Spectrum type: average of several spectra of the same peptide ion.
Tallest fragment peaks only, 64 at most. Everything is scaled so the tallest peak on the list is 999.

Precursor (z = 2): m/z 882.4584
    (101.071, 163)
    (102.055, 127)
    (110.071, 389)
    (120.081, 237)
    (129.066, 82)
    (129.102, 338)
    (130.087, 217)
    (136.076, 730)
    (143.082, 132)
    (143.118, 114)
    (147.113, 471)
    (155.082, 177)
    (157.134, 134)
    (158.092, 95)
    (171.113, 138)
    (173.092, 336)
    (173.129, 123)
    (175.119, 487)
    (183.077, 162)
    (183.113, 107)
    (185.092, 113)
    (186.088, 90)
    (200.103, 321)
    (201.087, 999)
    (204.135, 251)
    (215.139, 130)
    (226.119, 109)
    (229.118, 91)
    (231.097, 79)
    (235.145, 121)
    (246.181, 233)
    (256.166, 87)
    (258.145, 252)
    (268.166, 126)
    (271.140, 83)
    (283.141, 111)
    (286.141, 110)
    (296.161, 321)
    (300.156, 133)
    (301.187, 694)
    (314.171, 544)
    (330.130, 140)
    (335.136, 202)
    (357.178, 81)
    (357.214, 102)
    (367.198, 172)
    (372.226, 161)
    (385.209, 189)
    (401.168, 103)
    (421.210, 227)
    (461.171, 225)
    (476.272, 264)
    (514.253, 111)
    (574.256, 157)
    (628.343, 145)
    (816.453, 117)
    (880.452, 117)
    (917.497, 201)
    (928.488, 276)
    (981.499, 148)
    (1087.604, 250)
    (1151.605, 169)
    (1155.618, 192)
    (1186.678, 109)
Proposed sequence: EALAEVGITGM[Oxidation]TVTEVK (99%)
Elemental formula: C75H130N18O28S | Bonds covered: 10 of 16 | Protein's organism: Escherichia coli
Ion assignments: 102.06 (a1), 129.10 (y1-H2O), 130.09 (y1-NH3), 147.11 (y1), 173.09 (a2), 183.08 (b2-H2O), 201.09 (b2), 246.18 (y2), 256.17 (int ALA), 286.14 (int EVG), 296.16 (b3-H2O), 300.16 (int AEV), 314.17 (b3), 357.18 (int AEVG), 357.21 (y3-H2O), 367.20 (b4-H2O), 385.21 (b4), 476.27 (y4), 514.25 (b5), 816.45 (y8-CH4SO), 880.45 (y8), 917.50 (y9-CH4SO), 981.50 (y9), 1087.60 (y11-CH4SO), 1151.61 (y11), 1186.68 (y12-CH4SO)

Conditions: Taxon: Escherichia coli. The experiment used HCD for fragmentation.